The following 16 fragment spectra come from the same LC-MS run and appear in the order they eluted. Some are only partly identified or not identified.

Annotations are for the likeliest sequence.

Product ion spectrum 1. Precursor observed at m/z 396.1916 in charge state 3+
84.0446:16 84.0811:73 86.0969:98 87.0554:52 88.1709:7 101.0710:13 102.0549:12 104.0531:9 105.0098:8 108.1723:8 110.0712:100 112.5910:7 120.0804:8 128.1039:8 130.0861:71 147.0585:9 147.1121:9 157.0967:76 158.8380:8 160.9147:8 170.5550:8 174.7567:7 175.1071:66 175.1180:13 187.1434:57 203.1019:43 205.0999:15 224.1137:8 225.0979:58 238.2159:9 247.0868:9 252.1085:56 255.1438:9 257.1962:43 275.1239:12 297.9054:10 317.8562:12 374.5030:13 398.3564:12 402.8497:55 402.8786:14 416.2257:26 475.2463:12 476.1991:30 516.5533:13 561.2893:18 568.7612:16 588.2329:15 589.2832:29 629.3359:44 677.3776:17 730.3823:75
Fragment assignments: 110.07: H immonium | 730.38: y7 | 87.06: N immonium | 629.34: y6 | 416.23: y4 | 205.10: a2 | 175.12: y1 | 255.14: y2-NH3 | 104.05: M immonium
Rank 1: TMSHTNVSGPR
P(correct): 80%

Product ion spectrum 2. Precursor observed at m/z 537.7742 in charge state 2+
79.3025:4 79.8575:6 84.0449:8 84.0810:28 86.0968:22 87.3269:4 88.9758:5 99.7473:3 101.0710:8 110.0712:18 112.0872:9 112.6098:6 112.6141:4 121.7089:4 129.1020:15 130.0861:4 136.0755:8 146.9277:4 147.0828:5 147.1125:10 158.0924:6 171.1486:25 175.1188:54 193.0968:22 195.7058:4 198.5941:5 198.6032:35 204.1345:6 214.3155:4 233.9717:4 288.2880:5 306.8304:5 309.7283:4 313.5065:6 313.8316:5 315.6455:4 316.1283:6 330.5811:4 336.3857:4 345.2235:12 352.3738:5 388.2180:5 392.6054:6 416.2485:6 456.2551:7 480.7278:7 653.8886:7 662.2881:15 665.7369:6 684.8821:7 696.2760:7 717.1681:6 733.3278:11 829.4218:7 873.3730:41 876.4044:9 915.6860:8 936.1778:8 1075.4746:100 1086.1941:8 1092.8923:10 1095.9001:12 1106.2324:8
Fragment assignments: nothing assigned
Rank 1: unassigned

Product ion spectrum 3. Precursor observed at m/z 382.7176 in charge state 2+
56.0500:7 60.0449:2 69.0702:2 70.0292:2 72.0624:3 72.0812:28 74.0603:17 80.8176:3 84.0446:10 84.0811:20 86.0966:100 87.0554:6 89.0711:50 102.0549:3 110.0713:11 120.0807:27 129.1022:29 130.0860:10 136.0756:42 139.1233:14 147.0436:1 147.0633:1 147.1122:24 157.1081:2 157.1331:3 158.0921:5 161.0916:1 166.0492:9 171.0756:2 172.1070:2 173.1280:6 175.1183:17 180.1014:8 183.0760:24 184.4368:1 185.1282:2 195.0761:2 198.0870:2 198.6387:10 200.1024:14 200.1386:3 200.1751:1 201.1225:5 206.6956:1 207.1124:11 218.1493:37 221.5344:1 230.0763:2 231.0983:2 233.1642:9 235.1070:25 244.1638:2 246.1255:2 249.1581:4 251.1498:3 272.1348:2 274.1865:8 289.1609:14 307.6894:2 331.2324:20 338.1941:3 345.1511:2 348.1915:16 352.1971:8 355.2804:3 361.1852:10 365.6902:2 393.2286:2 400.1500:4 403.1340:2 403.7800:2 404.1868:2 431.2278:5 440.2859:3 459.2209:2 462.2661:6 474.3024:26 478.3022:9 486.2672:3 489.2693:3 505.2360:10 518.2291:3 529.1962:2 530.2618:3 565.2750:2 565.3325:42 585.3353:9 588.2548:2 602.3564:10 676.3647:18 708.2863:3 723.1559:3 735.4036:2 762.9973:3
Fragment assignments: 86.10: L/I immonium | 565.33: y5 | 218.15: y2 | 129.10: y1-H2O | 120.08: F immonium | 147.11: y1 | 183.08: b2-NH3 | 331.23: y3 | 84.08: K-NH3 immonium | 676.36: y6-NH3 | 348.19: internal SFI | 200.10: b2 | 130.09: y1-NH3 | 84.04: Q-NH3 immonium | 478.30: y4 | 201.12: y2-NH3 | 200.14: y2-H2O | 338.19: y6-H2O^2+ | 530.26: b5-NH3 | 60.04: S immonium | 172.11: a2
Rank 1: AQSFIAK
P(correct): 90%
Calculated mass: 763.4228 Da

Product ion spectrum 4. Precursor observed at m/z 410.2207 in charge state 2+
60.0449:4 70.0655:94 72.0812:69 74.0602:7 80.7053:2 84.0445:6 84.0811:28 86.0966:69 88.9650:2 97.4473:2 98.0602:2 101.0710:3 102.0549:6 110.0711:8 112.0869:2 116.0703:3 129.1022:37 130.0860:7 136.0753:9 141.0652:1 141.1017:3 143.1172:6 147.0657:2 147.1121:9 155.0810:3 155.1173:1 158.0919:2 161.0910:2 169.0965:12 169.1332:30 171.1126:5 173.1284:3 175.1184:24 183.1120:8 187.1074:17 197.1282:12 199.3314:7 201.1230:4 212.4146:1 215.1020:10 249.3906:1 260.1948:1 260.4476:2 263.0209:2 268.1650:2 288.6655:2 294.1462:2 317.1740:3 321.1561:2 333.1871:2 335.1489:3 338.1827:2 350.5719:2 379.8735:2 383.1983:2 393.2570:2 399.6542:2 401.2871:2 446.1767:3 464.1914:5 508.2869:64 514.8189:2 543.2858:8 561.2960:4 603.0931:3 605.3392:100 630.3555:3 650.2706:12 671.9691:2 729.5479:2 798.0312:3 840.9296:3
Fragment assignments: nothing assigned
Rank 1: no confident match

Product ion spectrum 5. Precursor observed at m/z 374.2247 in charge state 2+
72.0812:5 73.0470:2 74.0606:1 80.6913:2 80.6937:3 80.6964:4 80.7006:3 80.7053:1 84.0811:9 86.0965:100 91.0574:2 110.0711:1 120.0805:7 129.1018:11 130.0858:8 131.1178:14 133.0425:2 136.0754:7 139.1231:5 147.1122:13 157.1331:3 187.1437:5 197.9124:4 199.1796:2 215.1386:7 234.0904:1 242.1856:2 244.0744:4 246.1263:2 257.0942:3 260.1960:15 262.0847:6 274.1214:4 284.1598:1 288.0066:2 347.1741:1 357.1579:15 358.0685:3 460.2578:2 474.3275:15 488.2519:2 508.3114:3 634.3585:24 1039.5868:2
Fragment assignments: nothing assigned
Rank 1: unassigned

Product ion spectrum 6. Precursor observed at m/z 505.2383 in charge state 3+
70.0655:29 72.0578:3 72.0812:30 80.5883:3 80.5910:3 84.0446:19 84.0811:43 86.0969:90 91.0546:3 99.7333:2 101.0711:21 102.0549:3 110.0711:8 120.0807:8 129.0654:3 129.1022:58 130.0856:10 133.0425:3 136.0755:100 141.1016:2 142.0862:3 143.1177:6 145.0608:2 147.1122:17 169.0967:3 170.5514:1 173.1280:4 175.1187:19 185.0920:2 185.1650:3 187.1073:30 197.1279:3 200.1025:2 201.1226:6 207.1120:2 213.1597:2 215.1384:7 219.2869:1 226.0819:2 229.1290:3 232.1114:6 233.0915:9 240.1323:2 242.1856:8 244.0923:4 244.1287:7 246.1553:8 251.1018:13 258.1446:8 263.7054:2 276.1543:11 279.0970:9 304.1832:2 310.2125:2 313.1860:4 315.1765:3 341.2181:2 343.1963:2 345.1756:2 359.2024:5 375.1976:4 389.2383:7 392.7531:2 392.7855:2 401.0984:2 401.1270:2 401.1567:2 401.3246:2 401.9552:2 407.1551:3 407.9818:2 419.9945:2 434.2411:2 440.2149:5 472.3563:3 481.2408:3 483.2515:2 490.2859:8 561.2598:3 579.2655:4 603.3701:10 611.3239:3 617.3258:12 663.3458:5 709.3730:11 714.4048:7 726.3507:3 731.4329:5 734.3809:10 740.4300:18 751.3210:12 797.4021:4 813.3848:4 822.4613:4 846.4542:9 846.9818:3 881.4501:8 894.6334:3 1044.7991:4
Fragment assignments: 86.10: L/I immonium | 70.07: P immonium | 101.07: Q immonium | 84.04: Q-NH3 immonium | 175.12: y1 | 258.14: b3 | 110.07: H immonium | 201.12: b2 | 173.13: a2 | 813.38: y7 | 726.35: y6 | 611.32: y5 | 483.25: b5 | 240.13: b3-H2O
Rank 1: ISGQPSMSDLAHDR
P(correct): 45%
Likely interfering peptide: YDQLTIEK, charge 2, m/z 505.26; its peaks: 147.11: y1 | 276.15: y2 | 279.10: b2 | 389.24: y3 | 407.16: b3 | 490.29: y4 | 603.37: y5 | 731.43: y6 | 846.45: y7

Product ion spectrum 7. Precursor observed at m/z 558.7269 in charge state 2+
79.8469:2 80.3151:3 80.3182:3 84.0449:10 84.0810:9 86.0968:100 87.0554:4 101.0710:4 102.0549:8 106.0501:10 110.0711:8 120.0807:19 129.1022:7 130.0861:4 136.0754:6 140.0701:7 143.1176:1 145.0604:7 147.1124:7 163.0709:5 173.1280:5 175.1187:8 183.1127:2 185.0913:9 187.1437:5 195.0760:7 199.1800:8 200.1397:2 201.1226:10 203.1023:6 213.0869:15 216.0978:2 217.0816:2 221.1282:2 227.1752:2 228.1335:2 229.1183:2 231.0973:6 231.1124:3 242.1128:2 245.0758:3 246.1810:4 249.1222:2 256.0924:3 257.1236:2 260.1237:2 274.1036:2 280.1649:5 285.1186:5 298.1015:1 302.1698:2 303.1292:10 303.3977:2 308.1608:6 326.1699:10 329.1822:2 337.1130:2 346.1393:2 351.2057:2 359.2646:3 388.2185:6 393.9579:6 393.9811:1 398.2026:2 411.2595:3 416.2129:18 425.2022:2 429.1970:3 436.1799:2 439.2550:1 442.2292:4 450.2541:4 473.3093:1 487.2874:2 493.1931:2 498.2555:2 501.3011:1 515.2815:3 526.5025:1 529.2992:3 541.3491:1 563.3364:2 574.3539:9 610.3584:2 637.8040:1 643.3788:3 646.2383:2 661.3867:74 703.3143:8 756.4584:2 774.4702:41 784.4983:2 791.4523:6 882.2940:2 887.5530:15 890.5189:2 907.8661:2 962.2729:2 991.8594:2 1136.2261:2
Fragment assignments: 120.08: F immonium | 106.05: y1 | 84.04: E-H2O immonium | 102.05: E immonium | 145.06: y2-H2O | 163.07: y2 | 101.07: Q immonium | 231.11: b2-H2O | 221.13: a2 | 274.10: y3-H2O | 249.12: b2 | 346.14: b3-H2O | 493.19: b4
Rank 1: FTDEFGQEGS
P(correct): 65%
Likely interfering peptide: ETLISTNLVK, charge 2, m/z 559.33; its peaks: 147.11: y1 | 231.10: b2 | 246.18: y2 | 359.26: y3 | 473.31: y4 | 574.35: y5 | 661.39: y6 | 774.47: y7 | 887.55: y8

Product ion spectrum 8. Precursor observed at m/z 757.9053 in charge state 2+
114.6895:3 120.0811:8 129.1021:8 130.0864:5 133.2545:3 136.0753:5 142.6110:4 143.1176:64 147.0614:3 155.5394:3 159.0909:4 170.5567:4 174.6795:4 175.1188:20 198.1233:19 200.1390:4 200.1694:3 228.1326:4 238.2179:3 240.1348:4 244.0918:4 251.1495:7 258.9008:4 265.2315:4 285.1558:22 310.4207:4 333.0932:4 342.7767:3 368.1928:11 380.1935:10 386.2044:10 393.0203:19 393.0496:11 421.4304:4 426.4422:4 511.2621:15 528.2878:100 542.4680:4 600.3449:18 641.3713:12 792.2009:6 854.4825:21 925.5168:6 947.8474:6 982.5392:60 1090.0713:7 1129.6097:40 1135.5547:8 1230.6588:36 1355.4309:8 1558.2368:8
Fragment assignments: nothing assigned
Rank 1: unassigned

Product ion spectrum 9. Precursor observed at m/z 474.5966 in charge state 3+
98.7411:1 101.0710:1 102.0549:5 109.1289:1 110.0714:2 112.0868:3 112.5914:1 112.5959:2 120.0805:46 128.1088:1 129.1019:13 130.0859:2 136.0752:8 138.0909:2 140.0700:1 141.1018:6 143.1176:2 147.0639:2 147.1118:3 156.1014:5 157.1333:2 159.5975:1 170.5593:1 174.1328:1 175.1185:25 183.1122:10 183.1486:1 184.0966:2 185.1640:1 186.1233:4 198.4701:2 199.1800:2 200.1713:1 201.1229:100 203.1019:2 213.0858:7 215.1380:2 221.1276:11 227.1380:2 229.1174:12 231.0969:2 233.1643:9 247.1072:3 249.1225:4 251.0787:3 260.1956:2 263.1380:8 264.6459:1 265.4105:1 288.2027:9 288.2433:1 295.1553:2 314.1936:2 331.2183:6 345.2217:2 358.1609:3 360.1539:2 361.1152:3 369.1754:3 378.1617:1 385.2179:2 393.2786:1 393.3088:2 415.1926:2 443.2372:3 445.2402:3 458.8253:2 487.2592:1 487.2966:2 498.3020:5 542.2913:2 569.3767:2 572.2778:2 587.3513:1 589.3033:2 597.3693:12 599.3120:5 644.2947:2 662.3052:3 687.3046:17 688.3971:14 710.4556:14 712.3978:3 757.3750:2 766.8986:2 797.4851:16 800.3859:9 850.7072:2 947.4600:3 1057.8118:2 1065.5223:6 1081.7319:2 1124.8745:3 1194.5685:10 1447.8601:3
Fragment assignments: nothing assigned
Rank 1: unidentified

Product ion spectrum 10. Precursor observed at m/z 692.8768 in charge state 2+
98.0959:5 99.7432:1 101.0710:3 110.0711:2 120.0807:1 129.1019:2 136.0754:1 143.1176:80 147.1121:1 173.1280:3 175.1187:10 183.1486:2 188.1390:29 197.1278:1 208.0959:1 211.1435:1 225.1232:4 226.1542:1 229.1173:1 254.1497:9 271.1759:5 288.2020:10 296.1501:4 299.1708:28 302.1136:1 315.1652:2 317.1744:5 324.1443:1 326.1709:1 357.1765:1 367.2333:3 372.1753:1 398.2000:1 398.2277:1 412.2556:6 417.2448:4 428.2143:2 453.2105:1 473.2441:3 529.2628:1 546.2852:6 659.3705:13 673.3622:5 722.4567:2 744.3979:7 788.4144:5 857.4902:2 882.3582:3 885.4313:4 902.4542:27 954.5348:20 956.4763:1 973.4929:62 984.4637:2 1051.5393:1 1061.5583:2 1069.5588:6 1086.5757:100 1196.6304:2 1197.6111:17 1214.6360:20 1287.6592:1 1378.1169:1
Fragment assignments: nothing assigned
Rank 1: no reliable match

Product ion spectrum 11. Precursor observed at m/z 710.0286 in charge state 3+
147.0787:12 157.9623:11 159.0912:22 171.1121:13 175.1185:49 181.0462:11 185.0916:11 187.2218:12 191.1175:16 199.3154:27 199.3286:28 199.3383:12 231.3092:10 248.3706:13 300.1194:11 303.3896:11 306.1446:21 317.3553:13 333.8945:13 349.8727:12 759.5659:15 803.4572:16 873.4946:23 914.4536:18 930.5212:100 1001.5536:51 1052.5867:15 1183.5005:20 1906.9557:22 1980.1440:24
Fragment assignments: nothing assigned
Rank 1: unknown

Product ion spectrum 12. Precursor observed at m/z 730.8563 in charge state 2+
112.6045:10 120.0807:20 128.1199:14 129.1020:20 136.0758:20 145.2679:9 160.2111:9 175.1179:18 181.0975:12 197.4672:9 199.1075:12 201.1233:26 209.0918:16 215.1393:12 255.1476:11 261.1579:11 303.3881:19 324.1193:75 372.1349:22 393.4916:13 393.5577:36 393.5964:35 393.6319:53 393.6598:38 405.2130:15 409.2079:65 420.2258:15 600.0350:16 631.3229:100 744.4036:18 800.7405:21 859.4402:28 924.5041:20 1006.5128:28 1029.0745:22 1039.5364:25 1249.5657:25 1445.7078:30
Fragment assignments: 631.32: y5 | 324.12: b3-H2O | 859.44: y7 | 1006.51: y8 | 372.13: internal PNC(cam) | 120.08: F immonium | 129.10: y1-H2O | 744.40: y6 | 209.09: b2-H2O | 420.23: y3 | 199.11: a2
Rank 1: EPDLFDLPNC(cam)LK
P(correct): 90%
Calculated mass: 1459.7017 Da

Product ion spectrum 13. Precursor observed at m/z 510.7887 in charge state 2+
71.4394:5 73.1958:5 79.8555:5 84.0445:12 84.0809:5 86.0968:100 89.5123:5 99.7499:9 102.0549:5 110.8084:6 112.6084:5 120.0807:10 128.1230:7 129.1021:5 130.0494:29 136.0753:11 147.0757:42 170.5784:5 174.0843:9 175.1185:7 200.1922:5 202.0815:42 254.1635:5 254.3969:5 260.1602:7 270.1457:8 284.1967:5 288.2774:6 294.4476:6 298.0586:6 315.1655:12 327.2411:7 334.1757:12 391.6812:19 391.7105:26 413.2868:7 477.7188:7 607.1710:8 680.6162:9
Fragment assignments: 86.10: L/I immonium | 147.08: y1 | 202.08: b2 | 130.05: y1-NH3 | 334.18: internal LYG | 315.17: b3 | 84.04: Q-NH3 immonium | 136.08: Y immonium | 174.08: a2 | 260.16: y2 | 284.20: internal GLL
Rank 1: SNILYGLLQ
P(correct): 40%

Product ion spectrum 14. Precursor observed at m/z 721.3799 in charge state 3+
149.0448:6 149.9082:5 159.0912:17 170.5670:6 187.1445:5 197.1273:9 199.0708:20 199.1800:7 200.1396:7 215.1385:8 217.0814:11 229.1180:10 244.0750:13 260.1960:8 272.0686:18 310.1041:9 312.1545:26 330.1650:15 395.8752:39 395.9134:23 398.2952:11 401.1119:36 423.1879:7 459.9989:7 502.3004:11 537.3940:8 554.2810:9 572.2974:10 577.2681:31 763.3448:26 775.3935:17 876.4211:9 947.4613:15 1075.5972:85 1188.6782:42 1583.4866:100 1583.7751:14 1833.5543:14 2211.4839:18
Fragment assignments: 159.09: W immonium | 502.30: y4 | 229.12: b2 | 260.20: y2
Rank 1: DLDIWIKDC(cam)LQFINQIK
P(correct): 55%

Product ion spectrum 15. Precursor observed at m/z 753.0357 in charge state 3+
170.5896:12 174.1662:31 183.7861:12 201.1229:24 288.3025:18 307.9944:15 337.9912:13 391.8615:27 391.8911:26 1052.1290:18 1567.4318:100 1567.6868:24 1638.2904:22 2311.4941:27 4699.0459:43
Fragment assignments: nothing assigned
Rank 1: none found

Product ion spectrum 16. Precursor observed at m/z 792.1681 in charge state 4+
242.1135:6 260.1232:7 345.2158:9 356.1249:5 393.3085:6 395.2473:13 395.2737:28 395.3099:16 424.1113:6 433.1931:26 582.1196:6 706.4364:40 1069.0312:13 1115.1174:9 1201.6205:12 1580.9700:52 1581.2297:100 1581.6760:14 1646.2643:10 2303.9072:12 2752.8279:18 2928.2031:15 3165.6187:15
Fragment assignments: nothing assigned
Rank 1: unassigned

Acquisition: Sample organism: Schistosoma mansoni. Sample conditions: material: esophageal fragment of adult worm; time: adult, 45 days after mouse infection. Enzyme used for proteolysis: trypsin. Data were collected on Q Exactive HF.